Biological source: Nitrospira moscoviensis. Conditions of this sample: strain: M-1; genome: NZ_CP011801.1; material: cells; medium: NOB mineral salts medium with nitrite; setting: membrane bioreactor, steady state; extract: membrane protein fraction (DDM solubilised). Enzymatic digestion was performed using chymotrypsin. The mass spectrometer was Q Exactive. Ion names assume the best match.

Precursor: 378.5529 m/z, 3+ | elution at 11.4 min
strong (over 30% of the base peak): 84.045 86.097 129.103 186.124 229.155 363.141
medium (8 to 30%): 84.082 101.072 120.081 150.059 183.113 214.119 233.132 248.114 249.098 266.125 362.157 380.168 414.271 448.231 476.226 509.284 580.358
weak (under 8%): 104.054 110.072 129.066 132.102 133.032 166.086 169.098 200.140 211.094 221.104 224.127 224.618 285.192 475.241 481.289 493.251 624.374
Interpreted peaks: y1 +L at 132.102, y2 +P at 229.155, y4 +GK at 414.271, b2 +QH at 266.125, b3 +N at 380.168, b4 +I at 493.251, y6-NH3 at 624.374, b2-H2O at 248.114, b2-NH3 at 249.098, b3-H2O at 362.157, b3-NH3 at 363.141, b4-H2O at 475.241, b4-NH3 at 476.226, a1 at 101.072, GK internal at 186.124, VGK internal at 285.192, imm(Q-NH3) at 84.045, imm(K-NH3) at 84.082, imm(L/I) at 86.097, imm(H) at 110.072
Candidate sequences:
1. QHNIQVGKPL - 0.99
Modified residues: none
Molecular formula: C50H84N16O14
Monoisotopic mass: 1132.6353 Da
Error: +1.4 ppm
Matched intensity: 68%
Bond coverage: 6 of 9
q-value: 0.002
From protein: Putative Vitamin B12 transporter BtuB (NITMOv2_1830, A0A0K2GBC1)
Residues: 359-368
Measured neutral mass: 1132.637 Da
Order taken from the database: Q1-H2, Q5-V6, G7-K8